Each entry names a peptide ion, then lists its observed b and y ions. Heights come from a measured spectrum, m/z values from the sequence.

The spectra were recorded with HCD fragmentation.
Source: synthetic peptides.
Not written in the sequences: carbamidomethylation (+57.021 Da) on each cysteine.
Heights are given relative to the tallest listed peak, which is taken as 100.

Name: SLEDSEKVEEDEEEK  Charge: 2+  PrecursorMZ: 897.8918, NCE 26
147.113 <37> "y1+"
201.123 <59> "b2+"
276.155 <72> "y2+"
330.166 <14> "b3+"
405.198 <30> "y3+"
445.193 <17> "b4+"
532.225 <15> "b5+"
534.241 <62> "y4+"
632.283 <11> "y10++"
649.268 <26> "y5+"
661.268 <28> "b6+"
675.799 <46> "y11++"
733.312 <75> "y12++"
760.318 <13> "b13++"
778.310 <43> "y6+"
789.362 <14> "b7+"
797.834 <100> "y13++"
854.376 <14> "y14++"
888.431 <52> "b8+"
907.353 <83> "y7+"
1006.421 <80> "y8+"
1017.474 <28> "b9+"
1134.516 <56> "y9+"
1146.516 <19> "b10+"
1261.543 <34> "b11+"
1350.591 <37> "y11+"
1390.586 <22> "b12+"
1465.618 <24> "y12+"
1519.628 <47> "b13+"
1594.660 <15> "y13+"
1648.671 <40> "b14+"

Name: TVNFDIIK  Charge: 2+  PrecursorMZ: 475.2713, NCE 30
147.113 <7> "y1+"
201.123 <27> "b2+"
260.197 <10> "y2+"
315.166 <2> "b3+"
373.281 <7> "y3+"
424.747 <1> "y7++"
462.235 <4> "b4+"
488.308 <7> "y4+"
577.262 <1> "b5+"
635.376 <12> "y5+"
749.419 <100> "y6+"
848.488 <7> "y7+"

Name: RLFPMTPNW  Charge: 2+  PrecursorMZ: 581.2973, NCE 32
205.097 <40> "y1+"
257.660 <3> "b4++"
270.192 <4> "b2+"
319.140 <15> "y2+"
373.705 <2> "b6++"
416.193 <54> "y3+"
417.261 <37> "b3+"
514.314 <3> "b4+"
517.241 <6> "y4+"
645.354 <29> "b5+"
745.334 <5> "y6+"
746.402 <100> "b6+"
957.497 <49> "b8+"